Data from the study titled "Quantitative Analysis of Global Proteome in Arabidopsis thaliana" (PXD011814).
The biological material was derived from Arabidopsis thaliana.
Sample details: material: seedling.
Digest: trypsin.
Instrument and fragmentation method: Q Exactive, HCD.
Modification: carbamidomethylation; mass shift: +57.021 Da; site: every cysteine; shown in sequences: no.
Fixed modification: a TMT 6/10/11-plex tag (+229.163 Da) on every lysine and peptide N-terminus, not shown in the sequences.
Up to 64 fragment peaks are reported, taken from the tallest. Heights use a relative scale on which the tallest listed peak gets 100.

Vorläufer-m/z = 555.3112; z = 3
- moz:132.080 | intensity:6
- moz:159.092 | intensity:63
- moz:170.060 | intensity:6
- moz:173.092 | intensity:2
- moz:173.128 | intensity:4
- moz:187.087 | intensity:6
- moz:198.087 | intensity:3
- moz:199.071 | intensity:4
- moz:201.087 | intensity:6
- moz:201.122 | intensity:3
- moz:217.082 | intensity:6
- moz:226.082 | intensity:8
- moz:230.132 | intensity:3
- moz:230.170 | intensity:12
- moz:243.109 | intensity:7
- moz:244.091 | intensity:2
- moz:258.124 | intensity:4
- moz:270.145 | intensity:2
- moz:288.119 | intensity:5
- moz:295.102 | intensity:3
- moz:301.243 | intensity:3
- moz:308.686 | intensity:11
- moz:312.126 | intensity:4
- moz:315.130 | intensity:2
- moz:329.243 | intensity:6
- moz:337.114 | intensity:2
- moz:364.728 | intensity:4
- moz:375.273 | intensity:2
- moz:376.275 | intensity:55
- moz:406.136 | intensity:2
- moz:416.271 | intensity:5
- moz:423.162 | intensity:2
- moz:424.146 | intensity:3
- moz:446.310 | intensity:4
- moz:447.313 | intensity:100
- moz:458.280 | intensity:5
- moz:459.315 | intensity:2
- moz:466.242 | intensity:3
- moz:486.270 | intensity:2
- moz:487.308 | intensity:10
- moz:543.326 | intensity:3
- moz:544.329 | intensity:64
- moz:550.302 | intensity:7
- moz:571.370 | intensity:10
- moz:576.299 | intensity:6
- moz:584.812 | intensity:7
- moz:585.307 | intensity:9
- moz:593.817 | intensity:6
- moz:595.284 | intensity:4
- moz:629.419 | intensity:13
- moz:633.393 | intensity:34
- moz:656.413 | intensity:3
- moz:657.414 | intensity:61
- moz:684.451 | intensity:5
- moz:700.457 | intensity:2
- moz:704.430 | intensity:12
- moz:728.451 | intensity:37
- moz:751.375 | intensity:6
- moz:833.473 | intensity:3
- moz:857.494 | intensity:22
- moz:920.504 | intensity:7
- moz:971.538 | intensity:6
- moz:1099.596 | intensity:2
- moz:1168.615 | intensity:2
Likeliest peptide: EVLLTQGVEFGSR (90%)
Modified residues: only the fixed ones
Chemical formula: C71[13C]4H123N18[15N]O23
Calculated mass: 1662.9144 Da
Explained intensity: 6%
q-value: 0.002
Protein match: Trans-cinnamate 4-monooxygenase (CYP73A5, P92994)
Residues: 89-101
Observed mass: 1662.912 Da
Order taken from the database: E1-V2, T5-Q6, G7-V8, F10-R13
Peaks accounted for: 230.170 is cleaved tag | 458.280 is b(2) | 466.242 is y(4) | 571.370 is b(3) | 595.284 is y(5) | 684.451 is b(4) | 751.375 is y(7)
Looks chimeric with: VSAGLAENQSLSEAWAK (4+, m/z 555.56): 376.275 is y(1) | 416.271 is b(2) | 447.313 is y(2) | 487.308 is b(3) | 544.329 is b(4) | 633.393 is y(3) | 657.414 is b(5) | 704.430 is y(4) | 728.451 is b(6) | 833.473 is y(5) | 857.494 is b(7) | 920.504 is y(6) | 971.538 is b(8) | 1099.596 is b(9)